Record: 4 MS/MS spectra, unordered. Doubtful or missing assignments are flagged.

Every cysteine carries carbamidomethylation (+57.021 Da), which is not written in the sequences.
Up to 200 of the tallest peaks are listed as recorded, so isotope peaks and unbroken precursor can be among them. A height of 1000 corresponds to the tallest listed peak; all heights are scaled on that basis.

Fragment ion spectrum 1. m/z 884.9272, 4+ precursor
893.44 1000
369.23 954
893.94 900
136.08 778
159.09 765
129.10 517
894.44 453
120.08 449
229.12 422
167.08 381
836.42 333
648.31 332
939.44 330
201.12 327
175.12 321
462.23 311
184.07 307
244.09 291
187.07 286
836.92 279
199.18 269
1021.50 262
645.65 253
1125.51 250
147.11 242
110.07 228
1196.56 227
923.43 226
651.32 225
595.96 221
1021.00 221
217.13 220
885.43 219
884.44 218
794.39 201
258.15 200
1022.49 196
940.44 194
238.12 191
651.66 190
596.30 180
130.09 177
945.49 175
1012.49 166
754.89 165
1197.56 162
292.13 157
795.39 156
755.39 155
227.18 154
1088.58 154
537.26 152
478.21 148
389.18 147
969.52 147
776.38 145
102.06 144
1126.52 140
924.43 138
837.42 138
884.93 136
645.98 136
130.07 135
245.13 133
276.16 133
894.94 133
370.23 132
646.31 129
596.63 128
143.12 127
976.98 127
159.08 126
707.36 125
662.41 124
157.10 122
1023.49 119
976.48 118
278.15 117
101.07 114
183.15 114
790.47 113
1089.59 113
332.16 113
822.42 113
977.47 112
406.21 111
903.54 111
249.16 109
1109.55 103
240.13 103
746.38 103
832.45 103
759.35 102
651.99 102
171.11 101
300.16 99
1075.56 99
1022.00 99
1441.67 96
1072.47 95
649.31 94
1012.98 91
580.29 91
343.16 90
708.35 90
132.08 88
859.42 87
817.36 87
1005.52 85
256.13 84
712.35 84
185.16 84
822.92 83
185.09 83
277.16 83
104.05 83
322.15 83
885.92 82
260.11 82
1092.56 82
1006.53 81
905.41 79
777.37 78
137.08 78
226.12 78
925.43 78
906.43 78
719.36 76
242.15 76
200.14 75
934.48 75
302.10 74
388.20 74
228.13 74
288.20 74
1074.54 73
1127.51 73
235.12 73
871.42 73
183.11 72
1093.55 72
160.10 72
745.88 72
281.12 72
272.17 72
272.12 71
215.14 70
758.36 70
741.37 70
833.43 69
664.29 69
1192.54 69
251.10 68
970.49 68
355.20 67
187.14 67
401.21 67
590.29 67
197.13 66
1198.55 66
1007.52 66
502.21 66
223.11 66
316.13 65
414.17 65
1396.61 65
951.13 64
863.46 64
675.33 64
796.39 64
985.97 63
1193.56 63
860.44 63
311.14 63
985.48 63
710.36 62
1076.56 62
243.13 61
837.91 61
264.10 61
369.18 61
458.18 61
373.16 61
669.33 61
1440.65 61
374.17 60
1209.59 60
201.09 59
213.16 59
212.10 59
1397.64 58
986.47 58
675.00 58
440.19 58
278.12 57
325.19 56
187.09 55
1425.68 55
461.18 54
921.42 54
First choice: KVIQSFEHPHFSAYNPSAVEAAWYQWWEK selected as M+1
Chance of being right: 0.99
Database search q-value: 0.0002 | Protein match: Valine--tRNA ligase, mitochondrial (cyt-20, P28350)
Peaks accounted for: {"101.07": "immonium Q", "102.06": "immonium E", "110.07": "immonium H", "120.08": "immonium F", "129.10": "y(1)-H2O", "130.07": "y(2)-NH3++", "130.09": "y(1)-NH3", "136.08": "immonium Y", "137.08": "immonium Y iso1", "147.11": "y(1)", "159.09": "immonium W", "160.10": "immonium W iso1", "223.11": "y(3)-NH3++", "238.12": "int(PSA-H2O)", "256.13": "int(PSA)", "258.15": "y(2)-H2O", "272.12": "int(EAA)", "276.16": "y(2)", "300.16": "int(AVE)", "355.20": "int(PSAV)", "462.23": "y(3)", "478.21": "int(WYQ)", "502.21": "int(WWE)", "595.96": "b(15)+++", "596.30": "b(15)+++ iso1", "596.63": "b(15)+++ iso2", "648.31": "y(4)", "649.31": "y(4) iso1", "664.29": "int(WYQW)", "710.36": "b(12)-H2O++", "719.36": "b(12)++", "745.88": "b(13)-H2O++", "746.38": "b(13)-NH3++", "754.89": "b(13)++", "755.39": "b(13)++ iso1", "758.36": "y(5)-H2O", "759.35": "y(5)-NH3", "776.38": "y(5)", "777.37": "y(5) iso1", "832.45": "b(7)", "836.42": "b(14)++", "836.92": "b(14)++ iso1", "837.42": "b(14)++ iso2", "893.44": "b(15)++", "893.94": "b(15)++ iso1", "894.44": "b(15)++ iso2", "894.94": "b(15)++ iso3", "921.42": "y(6)-H2O", "939.44": "y(6)", "940.44": "y(6) iso1", "969.52": "b(8)", "976.48": "b(17)-H2O++", "976.98": "b(17)-H2O++ iso1", "985.48": "b(17)++", "1012.49": "b(18)-NH3++", "1012.98": "b(18)-NH3++ iso1", "1021.00": "b(18)++", "1021.50": "b(18)++ iso1", "1022.00": "b(18)++ iso2", "1022.49": "b(18)++ iso3", "1125.51": "y(7)", "1126.52": "y(7) iso1", "1196.56": "y(8)", "1197.56": "y(8) iso1", "1198.55": "y(8) iso2"}

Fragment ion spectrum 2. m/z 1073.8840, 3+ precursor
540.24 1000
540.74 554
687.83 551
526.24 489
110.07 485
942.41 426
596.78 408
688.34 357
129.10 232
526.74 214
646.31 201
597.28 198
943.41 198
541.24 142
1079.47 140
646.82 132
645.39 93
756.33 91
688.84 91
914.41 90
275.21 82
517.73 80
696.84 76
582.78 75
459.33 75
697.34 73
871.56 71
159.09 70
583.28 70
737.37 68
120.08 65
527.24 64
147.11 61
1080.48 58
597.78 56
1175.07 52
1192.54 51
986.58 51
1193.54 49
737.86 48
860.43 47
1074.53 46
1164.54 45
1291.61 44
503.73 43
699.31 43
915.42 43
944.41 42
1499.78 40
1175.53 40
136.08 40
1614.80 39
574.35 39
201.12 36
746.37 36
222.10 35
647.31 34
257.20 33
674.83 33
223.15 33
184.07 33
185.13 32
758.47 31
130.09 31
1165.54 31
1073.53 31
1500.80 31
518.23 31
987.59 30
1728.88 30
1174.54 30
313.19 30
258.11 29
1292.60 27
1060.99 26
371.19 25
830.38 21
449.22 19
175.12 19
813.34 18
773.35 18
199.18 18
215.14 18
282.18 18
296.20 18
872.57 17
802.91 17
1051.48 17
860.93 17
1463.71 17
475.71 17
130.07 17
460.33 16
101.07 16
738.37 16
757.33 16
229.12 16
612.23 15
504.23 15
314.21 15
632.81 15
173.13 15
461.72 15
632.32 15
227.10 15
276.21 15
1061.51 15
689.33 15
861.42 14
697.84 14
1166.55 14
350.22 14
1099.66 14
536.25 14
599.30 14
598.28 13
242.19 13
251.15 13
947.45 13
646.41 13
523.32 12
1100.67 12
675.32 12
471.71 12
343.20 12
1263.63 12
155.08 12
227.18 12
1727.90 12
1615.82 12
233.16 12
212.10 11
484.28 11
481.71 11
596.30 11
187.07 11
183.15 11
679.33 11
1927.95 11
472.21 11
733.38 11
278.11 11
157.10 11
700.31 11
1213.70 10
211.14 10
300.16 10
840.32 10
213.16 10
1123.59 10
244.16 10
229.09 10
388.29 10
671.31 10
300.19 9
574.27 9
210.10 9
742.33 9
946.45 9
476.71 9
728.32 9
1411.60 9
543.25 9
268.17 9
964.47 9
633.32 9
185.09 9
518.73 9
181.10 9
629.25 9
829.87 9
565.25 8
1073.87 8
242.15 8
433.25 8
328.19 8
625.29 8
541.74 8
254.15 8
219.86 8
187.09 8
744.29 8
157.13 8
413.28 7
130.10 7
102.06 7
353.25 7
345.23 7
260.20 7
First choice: RYESYGWHIVTVLDGDNNLDLIADAIKK selected as M+1
Chance of being right: 0.40
Alternative assignments: RYESYGWHIVTVLDGDNN[Deamidated]LDLIADAIKK, 0.35; RYESYGWHIVTVLDGDN[Deamidated]NLDLIADAIKK, 0.20
Either deamidation, or the instrument picked a heavier isotope.
Protein match: Transketolase (NCU01328, F5HDV2)
Peaks accounted for (top candidate): {"102.06": "immonium E", "110.07": "immonium H", "129.10": "y(1)-H2O", "130.09": "y(1)-NH3", "130.10": "y(1)-H2O iso1", "136.08": "immonium Y", "147.11": "y(1)", "157.13": "int(IA-CO)", "159.09": "immonium W", "173.13": "int(VT-CO)", "185.13": "int(IA)", "187.07": "int(AD)", "199.18": "int(LI-CO)", "201.12": "int(VT)", "213.16": "int(IV)", "223.15": "int(HI-CO)", "227.18": "int(LI)", "229.09": "int(NN)", "229.12": "int(LD)", "242.19": "int(IK)", "251.15": "int(HI)", "257.20": "y(2)-H2O", "258.11": "int(ADA)", "275.21": "y(2)", "276.21": "y(2) iso1", "282.18": "int(VTV-H2O)", "296.20": "int(IVT-H2O)", "300.16": "int(IAD)", "300.19": "int(VTV)", "314.21": "int(IVT)", "350.22": "int(HIV)", "371.19": "int(IADA)", "388.29": "y(3)", "449.22": "b(3)", "459.33": "y(4)", "460.33": "y(4) iso1", "471.71": "b(7)++", "472.21": "b(7)++ iso1", "536.25": "b(4)", "540.24": "b(8)++", "540.74": "b(8)++ iso1", "541.24": "b(8)++ iso2", "541.74": "b(8)++ iso3", "574.35": "y(5)", "596.78": "b(9)++", "597.28": "b(9)++ iso1", "597.78": "b(9)++ iso2", "598.28": "b(9)++ iso3", "645.39": "y(6)", "646.31": "b(10)++", "646.82": "b(10)++ iso1", "647.31": "b(10)++ iso2", "671.31": "a(5)", "687.83": "b(11)-H2O++", "688.34": "b(11)-H2O++ iso1", "688.84": "b(11)-H2O++ iso2", "696.84": "b(11)++", "697.34": "b(11)++ iso1", "697.84": "b(11)++ iso2", "699.31": "b(5)", "700.31": "b(5) iso1", "737.37": "b(12)-H2O++", "737.86": "b(12)-NH3++", "738.37": "b(12)-NH3++ iso1", "746.37": "b(12)++", "756.33": "b(6)", "757.33": "b(6) iso1", "758.47": "y(7)", "802.91": "b(13)++", "860.43": "b(14)++", "860.93": "b(14)++ iso1", "871.56": "y(8)", "872.57": "y(8) iso1", "914.41": "a(7)", "915.42": "a(7) iso1", "942.41": "b(7)", "943.41": "b(7) iso1", "944.41": "b(7) iso2", "946.45": "b(16)++", "986.58": "y(9)", "987.59": "y(9) iso1", "1051.48": "b(18)-H2O++", "1079.47": "b(8)", "1080.48": "b(8) iso1", "1099.66": "y(10)", "1100.67": "y(10) iso1", "1174.54": "b(20)++", "1175.53": "b(9)-NH3", "1192.54": "b(9)", "1193.54": "b(9) iso1", "1213.70": "y(11)", "1263.63": "a(10)", "1291.61": "b(10)", "1292.60": "b(10) iso1", "1463.71": "b(26)-H2O++", "1499.78": "y(14)", "1614.80": "y(15)", "1615.82": "y(15) iso1", "1727.90": "y(16)"}

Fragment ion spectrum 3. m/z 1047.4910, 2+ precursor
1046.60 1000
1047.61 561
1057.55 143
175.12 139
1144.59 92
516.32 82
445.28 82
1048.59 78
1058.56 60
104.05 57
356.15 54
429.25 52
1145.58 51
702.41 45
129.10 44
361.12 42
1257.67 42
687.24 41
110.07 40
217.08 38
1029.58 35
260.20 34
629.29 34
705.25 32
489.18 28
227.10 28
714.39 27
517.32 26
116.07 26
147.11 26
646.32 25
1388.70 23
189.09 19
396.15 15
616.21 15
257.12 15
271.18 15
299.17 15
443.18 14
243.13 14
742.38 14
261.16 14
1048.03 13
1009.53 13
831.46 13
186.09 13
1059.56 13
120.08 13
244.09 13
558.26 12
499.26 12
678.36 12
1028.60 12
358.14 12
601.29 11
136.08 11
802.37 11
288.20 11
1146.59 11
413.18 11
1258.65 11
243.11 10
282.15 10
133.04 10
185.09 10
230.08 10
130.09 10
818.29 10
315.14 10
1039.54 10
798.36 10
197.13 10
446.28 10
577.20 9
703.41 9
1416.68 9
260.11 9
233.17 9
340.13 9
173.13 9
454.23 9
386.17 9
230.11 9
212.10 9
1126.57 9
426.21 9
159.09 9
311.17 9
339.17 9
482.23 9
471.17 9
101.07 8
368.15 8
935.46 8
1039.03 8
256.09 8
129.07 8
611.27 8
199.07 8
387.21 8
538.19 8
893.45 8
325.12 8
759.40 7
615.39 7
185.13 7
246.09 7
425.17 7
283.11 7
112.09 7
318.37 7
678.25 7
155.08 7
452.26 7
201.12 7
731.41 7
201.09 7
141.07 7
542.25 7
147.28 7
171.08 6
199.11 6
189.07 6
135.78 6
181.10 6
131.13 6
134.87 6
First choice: TDMGGDGAMLSPEESVAGQLK selected as M+1
Chance of being right: 0.99
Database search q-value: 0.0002 | Protein match: Short chain dehydrogenase/reductase SDR (NCU05164, Q7S8G9)
Peaks accounted for: {"101.07": "immonium Q", "104.05": "immonium M", "129.10": "y(1)-H2O", "130.09": "y(1)-NH3", "147.11": "y(1)", "189.09": "a(2)", "199.07": "b(2)-H2O", "217.08": "b(2)", "230.08": "int(GGD)", "244.09": "int(DGA)", "246.09": "int(MGG)", "257.12": "int(AGQ)", "260.11": "int(GAM)", "260.20": "y(2)", "299.17": "int(GQL)", "356.15": "int(PEE)", "361.12": "int(DMGG)", "443.18": "int(SPEE)", "445.28": "y(4)", "446.28": "y(4) iso1", "516.32": "y(5)", "517.32": "y(5) iso1", "542.25": "int(PEESV)", "577.20": "b(6)", "615.39": "y(6)", "616.21": "b(7)-H2O", "687.24": "b(8)-H2O", "702.41": "y(7)", "703.41": "y(7) iso1", "705.25": "b(8)", "818.29": "b(9)-H2O", "831.46": "y(8)", "1057.55": "y(10)", "1058.56": "y(10) iso1", "1059.56": "y(10) iso2", "1126.57": "y(11)-H2O", "1144.59": "y(11)", "1257.67": "y(12)", "1388.70": "y(13)"}

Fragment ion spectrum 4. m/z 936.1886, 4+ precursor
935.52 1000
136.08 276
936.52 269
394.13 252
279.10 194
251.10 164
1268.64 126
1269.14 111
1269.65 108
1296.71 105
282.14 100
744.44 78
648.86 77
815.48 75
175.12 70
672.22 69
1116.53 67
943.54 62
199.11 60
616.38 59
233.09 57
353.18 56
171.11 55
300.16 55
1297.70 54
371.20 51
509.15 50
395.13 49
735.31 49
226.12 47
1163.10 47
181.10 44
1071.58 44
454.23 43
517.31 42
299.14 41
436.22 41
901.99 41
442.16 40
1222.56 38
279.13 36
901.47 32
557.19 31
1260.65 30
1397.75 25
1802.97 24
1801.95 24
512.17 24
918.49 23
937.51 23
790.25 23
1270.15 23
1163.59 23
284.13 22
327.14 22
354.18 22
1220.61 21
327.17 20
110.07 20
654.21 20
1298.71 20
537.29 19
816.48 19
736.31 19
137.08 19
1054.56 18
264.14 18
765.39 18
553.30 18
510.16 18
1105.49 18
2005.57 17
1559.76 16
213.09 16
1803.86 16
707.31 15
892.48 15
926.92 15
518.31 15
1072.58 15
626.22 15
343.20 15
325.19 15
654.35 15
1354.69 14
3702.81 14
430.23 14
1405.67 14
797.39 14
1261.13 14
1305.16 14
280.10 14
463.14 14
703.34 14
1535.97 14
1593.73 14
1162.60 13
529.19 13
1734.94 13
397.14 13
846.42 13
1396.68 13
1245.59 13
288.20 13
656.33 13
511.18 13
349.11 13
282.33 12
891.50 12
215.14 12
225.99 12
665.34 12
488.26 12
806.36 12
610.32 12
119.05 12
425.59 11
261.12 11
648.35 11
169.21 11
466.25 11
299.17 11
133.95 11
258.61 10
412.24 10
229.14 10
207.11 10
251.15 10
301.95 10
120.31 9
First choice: YDDYDYPTTAPDAQEGHPGHLTPQQQAQVTQLR selected as M+1
Chance of being right: 0.99
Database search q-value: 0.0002 | Protein match: Sec14 cytosolic factor (NCU02263, Q7S5A2)
Peaks accounted for: {"110.07": "immonium H", "136.08": "immonium Y", "137.08": "immonium Y iso1", "171.11": "int(PT-CO)", "175.12": "y(1)", "181.10": "int(PT-H2O)", "199.11": "int(PT)", "213.09": "int(PD)", "215.14": "int(LT)", "226.12": "int(PQ)", "251.10": "a(2)", "251.15": "int(HL)", "261.12": "int(YP)", "279.10": "b(2)", "280.10": "b(2) iso1", "282.14": "int(PTT-H2O)", "284.13": "int(APD)", "288.20": "y(2)", "299.17": "int(AQV)", "300.16": "int(PTT)", "325.19": "int(TQL-H2O)", "327.17": "int(TPQ)", "343.20": "int(TQL)", "354.18": "int(PQQ)", "371.20": "int(PTTA)", "394.13": "b(3)", "395.13": "b(3) iso1", "442.16": "int(YDY)", "509.15": "int(DDYD)", "510.16": "int(DDYD) iso1", "517.31": "y(4)", "518.31": "y(4) iso1", "529.19": "a(4)", "557.19": "b(4)", "616.38": "y(5)", "648.86": "y(11)++", "654.21": "b(5)-H2O", "672.22": "b(5)", "744.44": "y(6)", "815.48": "y(7)", "816.48": "y(7) iso1", "892.48": "y(16)-H2O++", "901.47": "y(16)++", "943.54": "y(8)", "1054.56": "y(9)-NH3", "1071.58": "y(9)", "1072.58": "y(9) iso1", "1116.53": "y(30)+++", "1162.60": "y(21)++", "1163.10": "y(21)++ iso1", "1163.59": "y(21)++ iso2", "1268.64": "y(23)++", "1269.14": "y(23)++ iso1", "1269.65": "y(23)++ iso2", "1270.15": "y(23)++ iso3", "1296.71": "y(11)", "1297.70": "y(11) iso1", "1298.71": "y(11) iso2", "1354.69": "y(25)++", "1396.68": "y(26)-NH3++", "1397.75": "y(12)", "1801.95": "y(16)"}

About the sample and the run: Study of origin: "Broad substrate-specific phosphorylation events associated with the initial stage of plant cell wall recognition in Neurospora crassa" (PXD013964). The specimen is from Neurospora crassa. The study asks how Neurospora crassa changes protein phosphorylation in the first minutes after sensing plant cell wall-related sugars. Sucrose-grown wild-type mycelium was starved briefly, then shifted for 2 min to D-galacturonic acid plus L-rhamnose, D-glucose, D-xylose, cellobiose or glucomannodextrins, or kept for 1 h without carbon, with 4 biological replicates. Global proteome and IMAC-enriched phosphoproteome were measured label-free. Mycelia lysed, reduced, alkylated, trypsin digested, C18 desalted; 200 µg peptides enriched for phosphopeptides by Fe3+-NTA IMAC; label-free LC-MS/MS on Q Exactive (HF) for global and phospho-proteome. The sample: strain: FGSC 2489; genotype: wild type; medium: Vogel's salts, pre-grown on 2% sucrose; treatment: D-galacturonic acid + L-rhamnose; dose: 1 mM each; time: 2 minute. Cleavage enzyme: trypsin.